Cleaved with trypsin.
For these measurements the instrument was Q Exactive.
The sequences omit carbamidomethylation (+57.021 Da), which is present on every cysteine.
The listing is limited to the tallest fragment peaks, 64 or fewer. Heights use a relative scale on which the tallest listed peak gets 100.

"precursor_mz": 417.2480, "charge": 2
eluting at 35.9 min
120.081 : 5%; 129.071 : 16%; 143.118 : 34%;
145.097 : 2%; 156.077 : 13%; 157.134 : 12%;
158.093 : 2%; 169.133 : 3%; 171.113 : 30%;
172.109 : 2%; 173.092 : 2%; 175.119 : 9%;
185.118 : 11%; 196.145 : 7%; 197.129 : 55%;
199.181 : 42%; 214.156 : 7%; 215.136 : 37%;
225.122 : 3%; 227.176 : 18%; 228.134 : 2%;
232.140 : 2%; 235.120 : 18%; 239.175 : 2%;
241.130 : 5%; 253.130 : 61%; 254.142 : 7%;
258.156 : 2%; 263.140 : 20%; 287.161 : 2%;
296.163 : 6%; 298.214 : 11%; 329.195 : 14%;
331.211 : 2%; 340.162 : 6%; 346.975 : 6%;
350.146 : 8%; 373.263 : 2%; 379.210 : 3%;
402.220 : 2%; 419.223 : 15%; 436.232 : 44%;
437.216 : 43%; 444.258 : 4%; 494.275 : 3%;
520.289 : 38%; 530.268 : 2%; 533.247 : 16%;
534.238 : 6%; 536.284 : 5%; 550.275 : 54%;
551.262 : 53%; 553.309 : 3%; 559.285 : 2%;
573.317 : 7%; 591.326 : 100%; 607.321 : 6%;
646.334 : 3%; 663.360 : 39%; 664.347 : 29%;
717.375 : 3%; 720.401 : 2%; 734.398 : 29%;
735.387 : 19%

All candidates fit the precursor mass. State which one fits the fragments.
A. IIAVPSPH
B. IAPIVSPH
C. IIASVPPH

Choice A (IIAVPSPH). A count of matched b and y ions gives 9 for A, 4 for B and 7 for C.

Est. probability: 0.99
Peak identities: y1+ 156.077, y2+ 253.130, y3+ 340.162, y4+ 437.216, y5+ 536.284, y6+ 607.321, y7+ 720.401, b2+ 227.176, b3+ 298.214, y2-H2O+ 235.120, a2+ 199.181